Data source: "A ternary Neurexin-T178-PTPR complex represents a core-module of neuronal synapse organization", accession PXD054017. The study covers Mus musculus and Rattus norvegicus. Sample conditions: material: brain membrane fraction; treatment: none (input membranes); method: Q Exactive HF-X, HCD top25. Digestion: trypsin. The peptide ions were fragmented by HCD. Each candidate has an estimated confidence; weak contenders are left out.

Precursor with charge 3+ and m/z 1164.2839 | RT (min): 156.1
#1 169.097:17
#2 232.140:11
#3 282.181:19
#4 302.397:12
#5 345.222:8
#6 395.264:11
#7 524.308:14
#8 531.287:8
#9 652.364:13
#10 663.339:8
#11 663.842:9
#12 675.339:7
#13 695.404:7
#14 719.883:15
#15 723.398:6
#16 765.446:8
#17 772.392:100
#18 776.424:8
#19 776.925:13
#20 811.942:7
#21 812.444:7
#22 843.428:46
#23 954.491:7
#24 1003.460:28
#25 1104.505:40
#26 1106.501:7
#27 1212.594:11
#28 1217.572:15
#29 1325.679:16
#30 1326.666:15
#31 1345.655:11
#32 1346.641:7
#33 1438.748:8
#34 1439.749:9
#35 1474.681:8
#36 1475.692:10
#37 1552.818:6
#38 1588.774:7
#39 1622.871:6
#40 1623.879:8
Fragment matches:
m/z 232.140: y2
m/z 345.222: y3
m/z 531.287: y5
m/z 675.339: y7
m/z 772.392: y8
m/z 843.428: y9
m/z 1003.460: y10
m/z 1104.505: y11
m/z 1217.572: y12
m/z 1345.655: y13
m/z 1474.681: y14
m/z 695.404: b7
m/z 954.491: b9
m/z 1212.594: b11
m/z 1325.679: b12
m/z 1438.748: b13
m/z 1622.871: b15
m/z 169.097: AP internal
m/z 282.181: LAP internal
m/z 395.264: LLAP internal
m/z 524.308: PALLE internal
m/z 652.364: PALLEQ internal
m/z 1326.666: b12 13C
m/z 1346.641: y13 13C
m/z 1439.749: b13 13C
m/z 1475.692: y14 13C
m/z 1623.879: b15 13C
Top candidate: LGSNPLLQMEELLLAPALLEQLTC(cam)APGSGELGR (0.99)
Modifications: carbamidomethylation on C24 | Molecular formula: C152H256N40O49S2 | Calculated mass: 3489.8211 Da | Error: +2.5 ppm | Intensity explained: 80% | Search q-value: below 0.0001 | Source protein: ATP-binding cassette sub-family A member 2 (Abca2, P41234) | Protein's organism: Mus musculus | Neutral mass: 3489.830 Da